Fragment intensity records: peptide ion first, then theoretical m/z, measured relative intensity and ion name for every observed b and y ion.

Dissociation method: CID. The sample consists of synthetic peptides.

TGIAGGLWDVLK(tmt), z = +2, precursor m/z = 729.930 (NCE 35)
272.160 [5] [b3]
343.198 [4] [b4]
376.276 [58] [y1]
400.219 [3] [b5]
457.241 [5] [b6]
489.360 [76] [y2]
558.834 [1] [y8^2+]
570.325 [25] [b7]
588.428 [30] [y3]
594.353 [19] [y9^2+]
650.895 [6] [y10^2+]
679.406 [1] [y11^2+]
703.455 [66] [y4]
756.404 [14] [b8]
871.431 [17] [b9]
889.534 [100] [y5]
970.499 [27] [b10]
1002.619 [14] [y6]
1059.640 [16] [y7]
1083.583 [23] [b11]
1116.661 [32] [y8]
1187.699 [7] [y9]

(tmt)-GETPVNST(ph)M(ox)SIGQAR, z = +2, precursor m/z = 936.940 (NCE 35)
374.215 [2] [y3]
416.234 [16] [b2]
431.236 [14] [y4]
517.282 [22] [b3]
523.720 [1] [y9^2+]
544.320 [11] [y5]
614.335 [4] [b4]
630.276 [1] [y11^2+]
631.352 [14] [y6]
678.802 [2] [y12^2+]
713.403 [19] [b5]
729.326 [1] [y13^2+]
778.388 [44] [y7]
793.848 [3] [y14^2+]
827.446 [13] [b6]
914.478 [100] [b7]
1046.434 [8] [y9]
1095.492 [2] [b8]
1160.477 [3] [y10]
1242.527 [1] [b9]
1259.545 [6] [y11]
1329.560 [2] [b10]
1356.598 [16] [y12]
1442.644 [3] [b11]
1457.645 [8] [y13]
1499.665 [4] [b12]
1627.724 [2] [b13]
1698.761 [6] [b14]

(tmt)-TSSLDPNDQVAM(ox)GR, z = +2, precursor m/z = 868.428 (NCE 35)
331.218 [2] [b1]
418.250 [1] [b2]
505.282 [2] [b3]
618.366 [4] [b4]
677.340 [14] [y6]
733.393 [100] [b5]
1003.463 [57] [y9]
1059.516 [20] [b8]
1118.490 [3] [y10]
1187.574 [1] [b9]
1286.643 [2] [b10]
1405.638 [1] [y13]

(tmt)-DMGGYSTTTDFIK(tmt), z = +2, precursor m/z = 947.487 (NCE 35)
345.197 [17] [b1]
376.276 [35] [y1]
476.238 [9] [b2]
477.279 [1] [y6^2+]
489.360 [12] [y2]
533.259 [8] [b3]
590.281 [15] [b4]
636.428 [100] [y3]
751.455 [11] [y4]
753.344 [25] [b5]
840.376 [15] [b6]
852.503 [12] [y5]
953.551 [7] [y6]
1042.471 [7] [b8]
1054.598 [13] [y7]
1141.630 [24] [y8]
1143.519 [8] [b9]
1258.546 [95] [b10]
1304.694 [6] [y9]
1361.715 [8] [y10]
1405.614 [17] [b11]
1418.736 [15] [y11]
1518.698 [23] [b12]
1549.777 [15] [y12]

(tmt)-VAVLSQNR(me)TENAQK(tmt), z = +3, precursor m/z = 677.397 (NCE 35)
329.239 [19] [b1]
345.211 [2] [y4^2+]
376.276 [20] [y1]
400.276 [19] [b2]
409.732 [2] [y5^2+]
460.256 [1] [y6^2+]
499.344 [26] [b3]
504.334 [14] [y2]
545.314 [3] [y7^2+]
556.343 [9] [b8^2+]
575.371 [15] [y3]
602.336 [6] [y8^2+]
606.867 [5] [b9^2+]
612.428 [29] [b4]
666.365 [27] [y9^2+]
671.388 [22] [b10^2+]
689.414 [24] [y4]
699.460 [9] [b5]
709.881 [18] [y10^2+]
728.409 [10] [b11^2+]
763.928 [8] [b12^2+]
766.423 [34] [y11^2+]
815.957 [33] [y12^2+]
818.457 [9] [y5]
827.519 [18] [b6]
851.476 [100] [y13^2+]
919.505 [20] [y6]
941.562 [11] [b7]
1341.769 [2] [b10]

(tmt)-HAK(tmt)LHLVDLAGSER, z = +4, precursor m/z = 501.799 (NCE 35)
175.119 [1] [y1]
304.162 [1] [y2]
316.672 [1] [y6^2+]
349.227 [30] [b5^3+]
386.922 [48] [b6^3+]
391.194 [1] [y3]
398.266 [3] [b3^2+]
419.945 [37] [b7^3+]
448.215 [22] [y4]
454.808 [9] [b4^2+]
458.287 [100] [b8^3+]
480.261 [3] [y9^2+]
495.982 [4] [b9^3+]
519.252 [30] [y5]
522.977 [2] [y12^3+]
523.337 [18] [b5^2+]
538.668 [4] [b11^3+]
579.879 [6] [b6^2+]
605.333 [1] [y11^2+]
629.413 [2] [b7^2+]
632.336 [9] [y6]
686.927 [5] [b8^2+]
743.469 [2] [b9^2+]
747.363 [22] [y7]
846.432 [7] [y8]

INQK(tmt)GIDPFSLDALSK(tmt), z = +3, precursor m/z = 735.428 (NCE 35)
228.134 [1] [b2]
356.193 [2] [b3]
357.229 [2] [b4^2+]
376.276 [58] [y1]
385.740 [1] [b5^2+]
442.282 [5] [b6^2+]
463.308 [78] [y2]
481.790 [1] [y7^2+]
499.795 [7] [b7^2+]
548.322 [5] [b8^2+]
555.324 [3] [y8^2+]
576.392 [44] [y3]
603.850 [39] [y9^2+]
621.856 [28] [b9^2+]
647.429 [28] [y4]
661.364 [8] [y10^2+]
665.372 [22] [b10^2+]
713.451 [100] [b4]
721.914 [36] [b11^2+]
746.416 [7] [y12^2+]
762.456 [30] [y5]
770.472 [13] [b5]
779.427 [25] [b12^2+]
814.946 [70] [b13^2+]
871.488 [41] [b14^2+]
875.540 [18] [y6]
883.556 [14] [b6]
915.004 [26] [b15^2+]
925.045 [16] [y13^2+]
962.572 [11] [y7]
989.075 [11] [y14^2+]
998.583 [29] [b7]
1046.096 [2] [y15^2+]
1095.636 [6] [b8]
1109.640 [2] [y8]
1206.693 [8] [y9]
1242.704 [3] [b9]
1321.720 [5] [y10]

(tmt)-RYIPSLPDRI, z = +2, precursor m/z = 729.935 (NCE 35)
288.203 [21] [y2]
386.271 [8] [b1]
423.755 [1] [b5^2+]
480.297 [3] [b6^2+]
500.283 [5] [y4]
528.824 [11] [b7^2+]
537.303 [2] [y9^2+]
549.335 [4] [b2]
586.337 [20] [b8^2+]
613.367 [4] [y5]
662.419 [10] [b3]
664.388 [100] [b9^2+]
700.399 [17] [y6]
797.452 [11] [y7]
846.503 [4] [b5]
910.536 [5] [y8]
959.588 [10] [b6]
1073.599 [16] [y9]
1171.667 [54] [b8]

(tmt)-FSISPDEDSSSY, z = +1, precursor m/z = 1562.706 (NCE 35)
464.271 [8] [b2]
577.355 [17] [b3]
664.387 [34] [b4]
876.466 [53] [b6]
899.326 [9] [y8]
986.359 [7] [y9]
1005.509 [17] [b7]
1099.443 [1] [y10]
1120.536 [100] [b8]
1186.475 [3] [y11]
1207.568 [13] [b9]
1294.600 [13] [b10]
1381.632 [17] [b11]

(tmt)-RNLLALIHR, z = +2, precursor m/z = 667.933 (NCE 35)
312.178 [3] [y2]
386.271 [12] [b1]
399.263 [4] [b5^2+]
455.805 [15] [b6^2+]
475.301 [7] [y8^2+]
500.314 [10] [b2]
512.347 [21] [b7^2+]
538.346 [13] [y4]
580.877 [49] [b8^2+]
609.383 [12] [y5]
613.398 [9] [b3]
722.467 [13] [y6]
726.482 [9] [b4]
797.519 [10] [b5]
835.551 [28] [y7]
910.604 [27] [b6]
949.594 [54] [y8]
1023.688 [58] [b7]
1160.747 [100] [b8]

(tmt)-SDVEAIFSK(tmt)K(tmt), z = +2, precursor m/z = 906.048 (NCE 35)
317.202 [7] [b1]
376.276 [29] [y1]
432.229 [75] [b2]
531.298 [20] [b3]
540.863 [7] [y5^2+]
576.381 [28] [y6^2+]
640.903 [7] [y7^2+]
660.340 [54] [b4]
690.437 [100] [y8^2+]
718.414 [26] [b9^2+]
731.377 [66] [b5]
733.534 [30] [y2]
747.950 [11] [y9^2+]
820.566 [61] [y3]
844.461 [59] [b6]
967.634 [84] [y4]
991.530 [26] [b7]
1078.562 [13] [b8]
1080.718 [33] [y5]
1151.755 [50] [y6]
1280.798 [33] [y7]
1379.866 [60] [y8]
1435.820 [20] [b9]
1494.893 [10] [y9]

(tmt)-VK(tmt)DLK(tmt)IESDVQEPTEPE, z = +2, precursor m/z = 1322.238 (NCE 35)
572.256 [4] [y5]
686.497 [2] [b2]
801.523 [21] [b3]
858.529 [43] [b9^2+]
908.063 [9] [b10^2+]
914.608 [3] [b4]
972.093 [30] [b11^2+]
1036.614 [92] [b12^2+]
1085.140 [6] [b13^2+]
1135.664 [9] [b14^2+]
1158.123 [3] [y16^2+]
1200.185 [100] [b15^2+]
1248.712 [5] [b16^2+]
1259.527 [1] [y11]
1271.865 [6] [b5]
1384.949 [5] [b6]
1513.992 [6] [b7]
1601.024 [1] [b8]
1716.051 [13] [b9]
1815.120 [5] [b10]
1842.953 [6] [y14]
1943.178 [4] [b11]